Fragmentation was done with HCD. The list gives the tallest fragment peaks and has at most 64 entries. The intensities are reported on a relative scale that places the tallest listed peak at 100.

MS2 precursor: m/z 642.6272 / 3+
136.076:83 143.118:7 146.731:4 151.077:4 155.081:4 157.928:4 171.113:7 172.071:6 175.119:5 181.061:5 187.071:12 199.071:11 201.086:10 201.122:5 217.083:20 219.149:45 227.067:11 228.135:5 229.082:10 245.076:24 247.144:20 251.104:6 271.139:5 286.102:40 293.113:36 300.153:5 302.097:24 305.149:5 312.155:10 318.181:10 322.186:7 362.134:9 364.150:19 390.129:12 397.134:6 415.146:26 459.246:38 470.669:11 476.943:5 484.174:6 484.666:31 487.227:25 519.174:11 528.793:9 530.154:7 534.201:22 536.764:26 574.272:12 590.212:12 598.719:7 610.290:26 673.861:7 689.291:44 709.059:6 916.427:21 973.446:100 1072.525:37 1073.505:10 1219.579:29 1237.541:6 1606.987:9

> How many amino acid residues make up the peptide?
16 residues in total.

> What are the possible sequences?
EDYEAVFVGNIDDHFR
How sure: almost certain
Other possibilities: nothing close

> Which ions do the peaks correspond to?
immonium Y	136.076
int. AV-CO	143.118
int. AV	171.113
int. GN	172.071
y(1)	175.119
int. EA	201.086
a(2)	217.083
int. VF-CO	219.149
b(2)-H2O	227.067
int. NI	228.135
b(2)	245.076
int. VF	247.144
int. VGN	271.139
int. YE	293.113
int. EAV	300.153
int. AVF	318.181
y(2)	322.186
int. YEA	364.150
b(3)-H2O	390.129
y(3)	459.246
y(8)^2+	487.227
b(4)-H2O	519.174
y(9)^2+	536.764
y(4)	574.272
b(5)-H2O	590.212
y(10)^2+	610.290
y(5)	689.291
y(7)	916.427
y(8)	973.446
y(9)	1072.525
y(10)	1219.579

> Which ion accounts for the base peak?
The peak at m/z 973.446 belongs to y(8), i.e. the last 8 residues (GNIDDHFR), charge 1+.

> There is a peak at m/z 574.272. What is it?
mz=574.272; ion=y(4); description=the last 4 residues (DHFR), charge 1+

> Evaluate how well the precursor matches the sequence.
Error in ppm: +0.3 (calculated m/z 642.6270).

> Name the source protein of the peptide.
U3 small nucleolar RNA-associated protein 25 homolog (UTP25, Q68CQ4), residues 411 to 426.